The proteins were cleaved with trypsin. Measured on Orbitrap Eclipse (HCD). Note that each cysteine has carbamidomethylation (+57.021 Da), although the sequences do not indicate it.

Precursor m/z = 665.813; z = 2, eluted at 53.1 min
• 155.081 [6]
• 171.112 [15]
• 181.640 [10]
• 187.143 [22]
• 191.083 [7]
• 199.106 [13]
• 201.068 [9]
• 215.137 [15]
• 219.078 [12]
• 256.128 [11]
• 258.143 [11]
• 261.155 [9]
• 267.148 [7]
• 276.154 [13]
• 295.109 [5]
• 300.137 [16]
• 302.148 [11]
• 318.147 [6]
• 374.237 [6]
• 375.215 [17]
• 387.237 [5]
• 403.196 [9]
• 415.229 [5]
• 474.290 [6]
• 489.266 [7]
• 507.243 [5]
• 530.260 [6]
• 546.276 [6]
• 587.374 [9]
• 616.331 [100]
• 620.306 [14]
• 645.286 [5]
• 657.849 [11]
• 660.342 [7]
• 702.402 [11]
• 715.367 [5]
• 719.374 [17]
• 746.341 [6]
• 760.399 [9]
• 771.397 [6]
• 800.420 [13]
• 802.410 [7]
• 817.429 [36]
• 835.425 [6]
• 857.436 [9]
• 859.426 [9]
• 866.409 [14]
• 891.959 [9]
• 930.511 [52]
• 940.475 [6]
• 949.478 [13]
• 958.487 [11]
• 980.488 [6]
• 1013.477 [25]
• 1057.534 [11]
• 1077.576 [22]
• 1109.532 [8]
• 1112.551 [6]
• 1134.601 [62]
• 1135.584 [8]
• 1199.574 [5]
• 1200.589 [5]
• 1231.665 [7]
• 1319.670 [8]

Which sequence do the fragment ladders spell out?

The neutral mass is 1329.611 Da for the 2+ precursor at m/z 665.813.

From a start of water plus a proton (19.018), the y ions read from the C-terminal end:
y2 261.155: +242.137 = a gap that may be E + L/I, or K + N (this step gives no order)
y3 374.237: +113.082 = L/I
y4 489.266: +115.029 = D
y5 620.306: +131.040 = M
y6 719.374: +99.068 = V
y7 866.409: +147.035 = M(+15.99)
y8 1013.477: +147.068 = F
y9 1112.551: +99.074 = V
y10 1199.574: +87.023 = S
Subtract the last y ion from the whole peptide (MH+): 131.04 = M

b-ion ladder, read starting at the N-terminus, from a single proton (1.007):
b2 219.078: +218.071 = a gap that may be A + M(+15.99), or M + S (this step gives no order)
b3 318.147: +99.069 = V

Together the steps give MSVFM[Oxidation]VMDL(242.137 Da), with each open stretch written as its mass. Any L could be I.

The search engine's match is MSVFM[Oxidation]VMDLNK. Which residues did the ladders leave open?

242.137 Da is NK, whose residues add up to 242.138.
Whole peptide: calculated 1329.613 Da, measured 1329.611.

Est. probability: 0.99
Peak labels: 1013.48 = y8; 719.37 = y6; 300.14 = b3-H2O; 620.31 = y5; 866.41 = y7; 949.48 = y8-CH4SO; 219.08 = b2; 261.16 = y2; 201.07 = b2-H2O; 1135.58 = y10-CH4SO; 802.41 = y7-CH4SO; 489.27 = y4; 191.08 = a2; 1112.55 = y9; 374.24 = y3; 318.15 = b3; 1199.57 = y10; 507.24 = y8(2+)